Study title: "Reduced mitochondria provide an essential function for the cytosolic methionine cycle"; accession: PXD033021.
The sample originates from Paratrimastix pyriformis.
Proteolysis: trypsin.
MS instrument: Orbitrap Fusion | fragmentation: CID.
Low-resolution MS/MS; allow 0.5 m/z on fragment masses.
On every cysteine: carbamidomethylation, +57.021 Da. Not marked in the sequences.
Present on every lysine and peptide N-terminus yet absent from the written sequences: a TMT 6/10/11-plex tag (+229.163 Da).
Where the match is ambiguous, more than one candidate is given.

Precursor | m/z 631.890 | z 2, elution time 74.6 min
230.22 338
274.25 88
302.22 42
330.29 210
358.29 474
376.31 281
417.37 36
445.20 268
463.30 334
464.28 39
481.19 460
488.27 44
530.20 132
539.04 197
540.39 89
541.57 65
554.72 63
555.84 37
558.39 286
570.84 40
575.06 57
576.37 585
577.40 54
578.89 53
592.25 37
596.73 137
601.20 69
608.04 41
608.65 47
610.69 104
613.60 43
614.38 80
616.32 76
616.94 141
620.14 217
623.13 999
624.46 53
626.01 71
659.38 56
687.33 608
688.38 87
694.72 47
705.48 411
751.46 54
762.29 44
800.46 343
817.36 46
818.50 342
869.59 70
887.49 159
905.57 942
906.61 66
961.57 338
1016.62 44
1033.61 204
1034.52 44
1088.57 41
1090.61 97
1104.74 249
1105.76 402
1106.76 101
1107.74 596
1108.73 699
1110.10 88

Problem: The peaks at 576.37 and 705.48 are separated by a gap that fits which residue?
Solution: A gap of 129.11 fits glutamate (E), residue mass 129.04.

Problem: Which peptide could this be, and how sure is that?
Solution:
1) QSLELSK (secure, 99%)

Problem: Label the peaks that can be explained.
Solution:
330.29 a1+
358.29 b1+ or y1-H2O+
376.31 y1+
417.37 a2+
445.20 b2+
463.30 y2+
464.28 y2+ 13C
530.20 a3+
540.39 b3-H2O+
558.39 b3+ or y3-H2O+
576.37 y3+
577.40 y3+ 13C
623.13 p-H2O++
659.38 a4+
687.33 b4+
705.48 y4+
800.46 b5+
818.50 y5+
869.59 b6-H2O+
887.49 b6+
905.57 y6+
906.61 y6+ 13C

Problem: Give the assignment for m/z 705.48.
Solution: The m/z 705.48 peak is y4+, meaning the last 4 residues (ELSK), charge 1+.